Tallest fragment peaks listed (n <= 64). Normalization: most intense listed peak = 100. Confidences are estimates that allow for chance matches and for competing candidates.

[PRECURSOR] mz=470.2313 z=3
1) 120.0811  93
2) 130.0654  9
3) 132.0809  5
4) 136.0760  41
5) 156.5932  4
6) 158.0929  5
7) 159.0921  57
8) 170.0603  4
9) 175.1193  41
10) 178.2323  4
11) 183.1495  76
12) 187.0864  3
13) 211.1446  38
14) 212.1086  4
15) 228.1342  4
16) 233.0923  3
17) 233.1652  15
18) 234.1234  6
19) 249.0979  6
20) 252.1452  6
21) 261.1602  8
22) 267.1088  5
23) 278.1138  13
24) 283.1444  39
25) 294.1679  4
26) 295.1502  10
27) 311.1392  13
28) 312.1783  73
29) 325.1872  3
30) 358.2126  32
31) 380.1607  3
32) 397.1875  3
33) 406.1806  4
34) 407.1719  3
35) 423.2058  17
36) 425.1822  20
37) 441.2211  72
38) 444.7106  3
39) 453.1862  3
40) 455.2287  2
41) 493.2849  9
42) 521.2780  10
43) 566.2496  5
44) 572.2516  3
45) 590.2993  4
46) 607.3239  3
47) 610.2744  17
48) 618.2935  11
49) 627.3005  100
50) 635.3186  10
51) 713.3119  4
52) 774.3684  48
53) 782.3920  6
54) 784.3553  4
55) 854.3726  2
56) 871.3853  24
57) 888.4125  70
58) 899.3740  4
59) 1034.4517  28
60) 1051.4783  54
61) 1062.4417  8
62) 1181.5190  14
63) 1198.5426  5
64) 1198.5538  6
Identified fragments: {"y1+ +R": 175.12, "y2+ +H": 312.18, "y2++": 156.59, "y3+ +E": 441.22, "y4+ +W": 627.30, "y5+ +F": 774.37, "y6+ +N": 888.41, "y6++": 444.71, "y7+ +Y": 1051.48, "y8+ +F": 1198.54, "b2+ +PI": 211.14, "b3+ +F": 358.21, "b4+ +Y": 521.28, "b5+ +N": 635.32, "b6+ +F": 782.39, "y1-NH3+": 158.09, "y2-H2O+": 294.17, "y2-NH3+": 295.15, "y3-H2O+": 423.21, "y3-H2O++": 212.11, "y4-NH3+": 610.27, "y6-NH3+": 871.39, "y7-NH3+": 1034.45, "y8-NH3+": 1181.52, "b5-NH3+": 618.29, "a2+": 183.15, "a4+": 493.28, "a5+": 607.32, "int. IF-CO": 233.17, "int. EH-H2O": 249.10, "int. IF": 261.16, "int. EH": 267.11, "int. YN": 278.11, "int. FY-CO": 283.14, "int. FY": 311.14, "int. FYN": 425.18, "int. WEH": 453.19, "int. FYNF": 572.25, "imm(F)": 120.08, "imm(Y)": 136.08, "imm(W)": 159.09}
Sequence: PIFYNFWEHR (99%)
PTMs: none
Monoisotopic mass: 1407.6724 Da
Precursor error: -0.2 ppm
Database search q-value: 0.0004
Specificity: one end was not made by the enzyme
Order taken from the database: P1-I2

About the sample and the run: Species listed for the study: Spodoptera frugiperda and Trichoplusia ni. Sample conditions: strain: High Five; material: cells; extract: tryptic peptides, high pH reversed-phase prefractionated; method: MaxQuant Andromeda peak list, HCD FTMS. For digestion, trypsin was used. Multiply charged fragments may be listed at their singly charged m/z, since the data were charge-deconvoluted.